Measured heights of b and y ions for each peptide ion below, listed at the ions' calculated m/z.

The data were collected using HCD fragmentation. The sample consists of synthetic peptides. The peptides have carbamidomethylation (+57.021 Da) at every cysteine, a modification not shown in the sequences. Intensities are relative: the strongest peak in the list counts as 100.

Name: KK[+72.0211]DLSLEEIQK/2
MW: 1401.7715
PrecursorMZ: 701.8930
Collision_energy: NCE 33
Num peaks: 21
147.113 56 y1
275.171 55 y2
329.218 43 b2
388.255 38 y3
443.748 9 b7^2+
444.245 35 b3
508.269 5 b8^2+
517.298 25 y4
557.329 17 b4
637.846 5 y10^2+
644.361 18 b5
757.445 22 b6
759.425 16 y6
846.457 38 y7
886.488 39 b7
959.541 32 y8
1015.531 96 b8
1074.568 100 y9
1128.615 44 b9
1256.673 14 b10
1274.684 56 y10

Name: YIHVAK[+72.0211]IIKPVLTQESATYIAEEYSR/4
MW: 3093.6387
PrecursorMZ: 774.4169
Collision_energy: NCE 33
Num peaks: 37
175.119 10 y1
262.150 9 b6^3+
262.151 9 y2
277.155 4 b2
392.721 4 b6^2+
414.214 21 b3
425.214 17 y3
505.805 2 b8^2+
513.282 13 b4
516.989 5 b13^3+
554.257 22 y4
584.319 10 b5
602.689 4 b15^3+
667.913 11 b11^2+
683.299 39 y5
689.061 4 b18^3+
724.455 15 b12^2+
754.337 100 y6
774.979 10 b13^2+
784.435 19 b6
839.009 8 b14^2+
867.421 62 y7
897.519 28 b7
903.530 17 b15^2+
947.046 6 b16^2+
1010.603 36 b8
1030.484 35 y8
1033.088 3 b18^2+
1131.532 28 y9
1138.698 9 b9
1202.569 9 y10
1206.681 5 b21^2+
1289.601 9 y11
1334.819 2 b11
1418.643 3 y12
1447.904 4 b12
1548.951 3 b13

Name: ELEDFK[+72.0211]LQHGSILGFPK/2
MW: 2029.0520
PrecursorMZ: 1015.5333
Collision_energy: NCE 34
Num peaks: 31
147.113 22 y1
243.134 12 b2
244.166 100 y2
372.177 2 b3
391.234 9 y3
448.255 15 y4
478.272 1 y9^2+
487.203 4 b4
561.340 12 y5
634.272 5 b5
674.424 2 y6
698.901 1 y12^2+
761.456 3 y7
772.435 3 y13^2+
818.477 17 y8
834.388 7 b6
894.470 2 y15^2+
947.472 2 b7
955.536 21 y9
1083.595 7 y10
1196.679 11 y11
1212.589 3 b9
1269.611 2 b10
1356.643 9 b11
1396.795 6 y12
1469.727 5 b12
1543.863 2 y13
1582.811 2 b13
1639.833 4 b14
1658.890 2 y14
1786.901 3 b15

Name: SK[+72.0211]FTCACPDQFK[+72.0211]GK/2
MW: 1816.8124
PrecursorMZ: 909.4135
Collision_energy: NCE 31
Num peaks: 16
147.113 41 y1
204.134 47 y2
288.155 100 b2
404.250 34 y3
435.224 41 b3
536.271 6 b4
551.319 10 y4
679.377 11 y5
692.305 2 y11^2+
767.339 2 b6
794.404 13 y6
891.457 80 y7
927.370 5 b7
1122.525 1 y9
1267.508 1 b10
1282.555 1 y10

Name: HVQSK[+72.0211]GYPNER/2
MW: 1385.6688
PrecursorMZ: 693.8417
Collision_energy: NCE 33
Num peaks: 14
175.119 12 y1
237.135 73 b2
365.193 4 b3
452.225 2 b4
515.257 23 y4
652.341 3 b5
678.321 4 y5
709.363 3 b6
735.342 17 y6
872.426 5 b7
935.458 12 y7
1022.490 37 y8
1150.549 100 y9
1249.617 33 y10

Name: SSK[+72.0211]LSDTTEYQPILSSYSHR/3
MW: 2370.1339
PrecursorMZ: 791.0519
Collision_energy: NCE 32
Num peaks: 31
175.071 1 b2
175.119 31 y1
312.178 2 y2
375.187 10 b3
399.210 4 y3
425.214 1 y7^2+
481.756 1 y8^2+
488.271 1 b4
530.283 2 y9^2+
562.273 2 y4
575.304 1 b5
594.312 1 y10^2+
649.305 1 y5
736.337 4 y6
740.365 1 y12^2+
790.889 15 y13^2+
791.378 100 b7
818.409 1 b14^2+
841.413 2 y14^2+
849.421 4 y7
892.426 1 b8
942.442 2 y16^2+
962.505 1 y8
998.984 1 y17^2+
1021.468 1 b9
1059.558 20 y9
1099.018 1 b19^2+
1099.042 1 y18^2+
1187.617 2 y10
1312.590 1 b11
1350.680 2 y11

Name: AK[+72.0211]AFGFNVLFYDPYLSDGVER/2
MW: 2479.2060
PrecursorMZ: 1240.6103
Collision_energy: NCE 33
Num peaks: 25
175.119 11 y1
272.160 19 b2
304.162 2 y2
343.198 21 b3
460.251 40 y4
490.266 2 b4
547.287 3 b5
575.278 3 y5
662.310 8 y6
694.356 2 b6
775.394 4 y7
808.399 2 b7
907.467 5 b8
938.458 2 y8
1020.551 1 b9
1035.510 100 y9
1150.537 12 y10
1167.620 1 b10
1313.601 16 y11
1460.669 20 y12
1573.753 18 y13
1672.822 4 y14
1786.865 4 y15
1933.933 1 y16
1990.954 2 y17

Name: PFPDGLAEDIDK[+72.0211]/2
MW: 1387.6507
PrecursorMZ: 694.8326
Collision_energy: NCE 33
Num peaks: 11
245.128 34 b2
562.272 13 y4
572.772 43 y10^2+
646.306 8 y11^2+
691.314 10 y5
762.352 27 y6
875.436 5 y7
932.457 33 y8
1047.484 31 y9
1144.537 100 y10
1291.605 6 y11

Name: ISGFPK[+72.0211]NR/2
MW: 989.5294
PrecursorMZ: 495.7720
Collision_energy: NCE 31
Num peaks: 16
175.119 7 y1
201.123 28 b2
258.145 14 b3
289.162 2 y2
293.669 29 y4^2+
367.203 5 y5^2+
395.714 1 y6^2+
405.213 1 b4
439.230 1 y7^2+
489.278 3 y3
502.266 5 b5
586.331 100 y4
702.382 1 b6
733.399 7 y5
790.421 56 y6
877.453 62 y7

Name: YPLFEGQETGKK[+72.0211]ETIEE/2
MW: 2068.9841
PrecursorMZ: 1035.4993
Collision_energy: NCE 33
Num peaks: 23
261.123 100 b2
277.103 24 y2
374.207 57 b3
390.187 8 y3
521.276 39 b4
650.318 28 b5
707.340 9 b6
725.864 8 b12^2+
790.386 13 b13^2+
835.398 18 b7
840.909 13 b14^2+
964.441 23 b8
1065.489 13 b9
1106.558 17 y9
1122.510 16 b10
1235.600 11 y10
1250.605 18 b11
1420.680 37 y12
1450.721 12 b12
1549.723 24 y13
1579.764 11 b13
1696.791 15 y14
1809.875 9 y15

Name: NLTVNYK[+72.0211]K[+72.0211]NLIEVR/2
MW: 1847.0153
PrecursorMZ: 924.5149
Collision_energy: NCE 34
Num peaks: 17
175.119 50 y1
228.134 55 b2
274.187 40 y2
329.182 25 b3
403.230 31 y3
428.250 9 b4
516.314 15 y4
610.320 5 b9^2+
629.398 13 y5
743.441 36 y6
943.557 50 y7
1143.673 41 y8
1219.632 8 b9
1306.737 34 y9
1420.779 100 y10
1519.848 25 y11
1620.896 18 y12

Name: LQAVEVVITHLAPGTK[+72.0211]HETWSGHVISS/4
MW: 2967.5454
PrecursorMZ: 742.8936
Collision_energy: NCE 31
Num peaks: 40
106.050 1 y1
193.082 7 y2
242.150 100 b2
306.166 5 y3
313.187 30 b3
405.234 2 y4
412.255 6 b4
541.298 6 b5
542.293 9 y5
577.333 1 b16^3+
599.315 4 y6
620.291 6 y11^2+
666.034 4 b18^3+
672.669 1 y18^3+
686.347 2 y7
706.352 6 y19^3+
714.914 1 b14^2+
739.435 2 b7
765.438 1 b15^2+
777.069 2 y21^3+
799.384 3 y14^2+
810.092 2 y22^3+
847.910 10 y15^2+
855.447 2 b23^3+
865.496 1 b16^2+
872.426 2 y8
883.429 19 y16^2+
886.129 2 y24^3+
909.808 8 y25^3+
939.971 5 y17^2+
973.474 3 y9
1008.500 9 y18^2+
1049.071 1 b19^2+
1059.024 12 y19^2+
1102.516 4 y10
1115.566 1 y20^2+
1214.635 3 y22^2+
1239.575 1 y11
1279.156 4 y23^2+
1694.813 2 y15

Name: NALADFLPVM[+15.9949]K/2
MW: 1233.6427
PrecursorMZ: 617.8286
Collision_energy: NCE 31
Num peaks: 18
147.113 79 y1
186.087 89 b2
294.148 43 y2
299.171 78 b3
370.208 9 b4
393.217 3 y3
485.235 17 b5
490.269 100 y4
560.807 2 y10^2+
603.353 16 y5
632.304 1 b6
745.388 2 b7
750.422 15 y6
865.449 30 y7
936.486 39 y8
941.509 2 b9
1049.570 11 y9
1120.607 1 y10